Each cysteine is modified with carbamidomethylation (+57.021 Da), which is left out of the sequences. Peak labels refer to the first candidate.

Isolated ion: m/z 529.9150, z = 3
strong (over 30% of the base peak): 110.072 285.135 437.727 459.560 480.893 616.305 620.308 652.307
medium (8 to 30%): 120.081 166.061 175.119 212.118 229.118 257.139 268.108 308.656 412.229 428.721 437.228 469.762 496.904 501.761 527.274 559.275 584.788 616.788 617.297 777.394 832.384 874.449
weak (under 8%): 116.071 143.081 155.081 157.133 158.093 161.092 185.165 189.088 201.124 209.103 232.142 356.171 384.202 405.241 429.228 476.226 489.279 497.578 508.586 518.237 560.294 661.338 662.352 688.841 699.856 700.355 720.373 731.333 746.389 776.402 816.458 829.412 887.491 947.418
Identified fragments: 175.119 [y1], 232.142 [y2], 476.226 [y4], 501.761 [y8(2+)], 559.275 [y9(2+)], 616.788 [y10(2+)], 652.307 [y11(2+)], 480.893 [y12(3+)], 285.135 [b2], 356.171 [b3], 158.093 [y1-NH3], 412.229 [y4-CH4SO], 469.762 [y8-CH4SO(2+)], 527.274 [y9-CH4SO(2+)], 584.788 [y10-CH4SO(2+)], 620.308 [y11-CH4SO(2+)], 257.139 [a2], 508.586 [prec-CH4SO(3+)], 110.072 [H immonium], 120.081 [F immonium]
Assignment: FHADDEQLRPM[Oxidation]GR
Posterior probability: 0.99
PTMs: oxidation on M11
Mass error: -1.8 ppm
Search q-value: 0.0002
Species: Frankia alni
Residues whose order the peaks leave open: E6-R9, P10-M11

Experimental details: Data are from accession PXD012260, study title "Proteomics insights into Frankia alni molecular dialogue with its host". organism=Frankia alni ACN14a. The sample: strain: ACN14a. Peptides were produced with trypsin as the protease. Tandem mass spectra were obtained on Q Exactive.